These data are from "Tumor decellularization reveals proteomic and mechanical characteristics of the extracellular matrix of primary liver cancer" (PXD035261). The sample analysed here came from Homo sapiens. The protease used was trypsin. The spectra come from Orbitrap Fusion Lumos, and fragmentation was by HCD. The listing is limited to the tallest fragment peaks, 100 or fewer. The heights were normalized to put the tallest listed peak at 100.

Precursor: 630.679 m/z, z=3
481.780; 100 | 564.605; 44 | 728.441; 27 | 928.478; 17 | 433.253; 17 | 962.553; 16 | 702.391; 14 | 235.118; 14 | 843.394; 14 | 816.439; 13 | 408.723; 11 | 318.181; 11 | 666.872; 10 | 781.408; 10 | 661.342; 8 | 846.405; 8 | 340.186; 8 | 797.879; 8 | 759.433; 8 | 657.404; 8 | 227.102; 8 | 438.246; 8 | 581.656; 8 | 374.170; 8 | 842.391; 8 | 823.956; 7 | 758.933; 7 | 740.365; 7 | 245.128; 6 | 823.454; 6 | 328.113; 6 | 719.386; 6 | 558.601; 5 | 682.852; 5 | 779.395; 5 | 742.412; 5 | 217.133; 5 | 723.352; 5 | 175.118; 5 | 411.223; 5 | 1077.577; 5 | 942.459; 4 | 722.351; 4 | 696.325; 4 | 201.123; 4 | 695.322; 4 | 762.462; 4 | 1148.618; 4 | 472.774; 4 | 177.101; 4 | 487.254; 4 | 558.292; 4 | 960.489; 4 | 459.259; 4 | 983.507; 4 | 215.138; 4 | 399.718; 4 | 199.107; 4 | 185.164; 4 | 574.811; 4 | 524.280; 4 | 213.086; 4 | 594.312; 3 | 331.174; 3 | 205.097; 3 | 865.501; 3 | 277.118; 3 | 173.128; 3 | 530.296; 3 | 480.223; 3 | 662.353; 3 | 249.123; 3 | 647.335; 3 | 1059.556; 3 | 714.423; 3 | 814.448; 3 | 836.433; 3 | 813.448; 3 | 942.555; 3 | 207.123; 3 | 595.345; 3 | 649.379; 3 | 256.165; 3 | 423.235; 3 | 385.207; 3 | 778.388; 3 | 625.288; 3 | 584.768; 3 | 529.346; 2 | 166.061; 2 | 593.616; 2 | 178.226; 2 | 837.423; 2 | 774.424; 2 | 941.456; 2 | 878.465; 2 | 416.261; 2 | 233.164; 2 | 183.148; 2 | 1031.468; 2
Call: FPELAALADPHAQLLQR [very strong, 99%]
Formula: C86H136N24O24; Monoisotopic mass: 1889.0159 Da; Explained intensity: 54%; Backbone bonds with an ion: 14 of 16; From protein: Four-jointed box protein 1 (FJX1, Q86VR8); Precursor neutral mass: 1889.015 Da
Annotated peaks: 481.780 [y8(2+)], 728.441 [y6], 928.478 [b9], 433.253 [y7(2+)], 962.553 [y8], 702.391 [y13(2+)], 235.118 [internal-PH], 666.872 [y12(2+)], 340.186 [internal-PEL], 759.433 [y14(2+)+i], 657.404 [y5], 227.102 [internal-PE], 581.656 [y16(3+)], 374.170 [b3], 823.956 [y15(2+)+i], 758.933 [y14(2+)], 245.128 [b2], 823.454 [y15(2+)], 742.412 [b7], 217.133 [a2], 175.118 [y1], 411.223 [internal-PELA], 1077.577 [y9], 1148.618 [y10], 487.254 [b4], 558.292 [b5], 459.259 [a4], 199.107 [internal-PE-28], 574.811 [y10(2+)], 213.086 [internal-DP], 865.501 [y7], 530.296 [a5], 714.423 [a7], 814.448 [y15-18(2+)], 813.448 [b8], 207.123 [internal-PH-28], 595.345 [internal-PELAAL], 256.165 [internal-LAA], 385.207 [internal-ELAA], 529.346 [y4], 416.261 [y3]